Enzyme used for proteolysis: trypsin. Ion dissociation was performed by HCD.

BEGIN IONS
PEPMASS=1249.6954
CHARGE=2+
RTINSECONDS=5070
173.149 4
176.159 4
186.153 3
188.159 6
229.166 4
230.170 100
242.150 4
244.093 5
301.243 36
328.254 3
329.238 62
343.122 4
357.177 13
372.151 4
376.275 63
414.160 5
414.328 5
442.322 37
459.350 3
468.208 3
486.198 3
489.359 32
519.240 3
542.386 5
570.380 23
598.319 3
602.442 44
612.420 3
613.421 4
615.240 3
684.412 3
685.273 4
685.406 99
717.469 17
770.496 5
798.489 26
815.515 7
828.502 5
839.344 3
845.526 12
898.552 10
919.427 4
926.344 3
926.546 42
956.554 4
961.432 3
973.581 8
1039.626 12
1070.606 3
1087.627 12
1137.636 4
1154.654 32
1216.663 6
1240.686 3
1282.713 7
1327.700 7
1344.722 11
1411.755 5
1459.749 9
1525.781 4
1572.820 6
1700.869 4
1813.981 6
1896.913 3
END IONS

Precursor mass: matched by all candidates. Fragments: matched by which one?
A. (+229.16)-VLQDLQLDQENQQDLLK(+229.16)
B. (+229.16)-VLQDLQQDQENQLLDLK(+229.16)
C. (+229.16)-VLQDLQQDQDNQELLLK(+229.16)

A; (+229.16)-VLQDLQLDQENQQDLLK(+229.16).

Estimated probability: 99%
Matched peaks:
- 230.170: whole tag
- 685.406: b4
- 376.275: y1
- 329.238: b1
- 602.442: y3
- 926.546: b6
- 442.322: b2
- 301.243: a1
- 489.359: y2
- 1154.654: b8
- 798.489: b5
- 570.380: b3
- 717.469: y4
- 357.177: internal LQD
- 1087.627: y7
- 1039.626: b7
- 845.526: y5
- 1344.722: y9
- 898.552: a6
- 1459.749: y10
- 973.581: y6
- 1282.713: b9
- 1327.700: y9-NH3
- 1813.981: y13
- 1572.820: y11
- 1216.663: y8
- 770.496: a5
- 1411.755: b10
- 828.502: y5-NH3
- 244.093: internal QD
- 542.386: a3
- 414.328: a2
- 372.151: internal QEN
- 956.554: y6-NH3
- 1700.869: y12
- 242.150: internal LQ
- 1525.781: b11
- 1137.636: b8-NH3
- 1896.913: b14
- 1240.686: parent-H2O 2+
- 1070.606: y7-NH3